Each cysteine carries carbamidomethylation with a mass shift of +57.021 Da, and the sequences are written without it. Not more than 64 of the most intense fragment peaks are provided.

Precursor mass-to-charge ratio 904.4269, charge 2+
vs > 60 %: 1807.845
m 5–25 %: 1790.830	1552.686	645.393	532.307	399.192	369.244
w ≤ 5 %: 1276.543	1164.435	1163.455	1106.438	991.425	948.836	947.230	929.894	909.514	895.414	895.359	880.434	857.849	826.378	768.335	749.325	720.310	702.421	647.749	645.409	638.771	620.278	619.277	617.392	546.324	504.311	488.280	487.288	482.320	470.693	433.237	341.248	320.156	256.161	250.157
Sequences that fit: {"VGVIYIGDENEGYTAAH": 0.99}
Modified residues: none
Chemical formula: C80H118N20O28
Theoretical neutral mass: 1806.8424 Da
Precursor mass error: -1.8 ppm
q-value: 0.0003
Specificity: one end was not made by the enzyme
Peak annotations:
y4: 399.192
y6: 619.277
y9: 991.425
y10: 1106.438
y11: 1163.455
y12: 1276.543
y12^2+: 638.771
y13^2+: 720.310
y14: 1552.686
y15^2+: 826.378
b3: 256.161
b4: 369.244
b5: 532.307
b6: 645.393
b7: 702.421
y14-NH3^2+: 768.335
precursor-H2O^2+: 895.414
precursor: 1807.845

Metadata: The proteins had been digested by trypsin.